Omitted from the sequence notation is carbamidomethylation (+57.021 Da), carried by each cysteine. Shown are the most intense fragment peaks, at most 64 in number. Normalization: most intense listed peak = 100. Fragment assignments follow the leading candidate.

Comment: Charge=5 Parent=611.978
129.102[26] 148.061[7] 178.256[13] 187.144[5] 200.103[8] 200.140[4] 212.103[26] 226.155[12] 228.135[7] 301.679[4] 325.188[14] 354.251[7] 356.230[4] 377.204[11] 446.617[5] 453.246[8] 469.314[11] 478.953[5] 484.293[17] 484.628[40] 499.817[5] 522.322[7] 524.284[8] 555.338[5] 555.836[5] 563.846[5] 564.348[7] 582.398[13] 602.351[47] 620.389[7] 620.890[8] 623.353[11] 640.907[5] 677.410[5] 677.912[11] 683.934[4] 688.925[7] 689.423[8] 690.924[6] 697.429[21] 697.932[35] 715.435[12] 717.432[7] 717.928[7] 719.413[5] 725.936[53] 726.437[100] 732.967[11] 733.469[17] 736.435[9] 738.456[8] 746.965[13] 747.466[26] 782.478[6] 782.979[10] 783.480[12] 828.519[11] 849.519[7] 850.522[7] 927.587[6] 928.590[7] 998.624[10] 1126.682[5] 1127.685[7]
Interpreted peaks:
148.061	y1
377.204	y3
602.351	y5
301.679	y5++
715.435	y6
828.519	y7
927.587	y8
998.624	y9
499.817	y9++
1126.682	y10
563.846	y10++
620.389	y11++
677.410	y12++
725.936	y13++
484.293	y13+++
782.478	y14++
228.135	b2
356.230	b3
469.314	b4
582.398	b5
697.429	b14++
746.965	b15++
555.338	y10-NH3++
226.155	b4-H2O++
738.456	b15-NH3++
200.140	a2
325.188	internal-LPN
354.251	internal-PKK
453.246	internal-PNIQ
524.284	internal-PNIQA
623.353	internal-PNIQAV
555.836	y10-NH3++ iso1
620.890	y11++ iso1
697.932	b14++ iso1
782.979	y14++ iso1
783.480	y14++ iso2
1127.685	y10 iso1
Suggested sequence: LNKLLGKVTIAQGGVLPNIQAVLLPKKTE
Assignment confidence: 99%
Close rivals: nothing close
Modified residues: none; Intensity explained: 53%; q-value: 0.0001; Neutral mass: 3054.854 Da

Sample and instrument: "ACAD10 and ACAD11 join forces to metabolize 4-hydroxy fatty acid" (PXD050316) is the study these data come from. organism=Homo sapiens. Recorded for this sample: material: cell lysate affinity pull-down; extract: anti-HA pull-down. The sample was digested using Glu-C. Data were collected with HCD fragmentation on Orbitrap Fusion Lumos.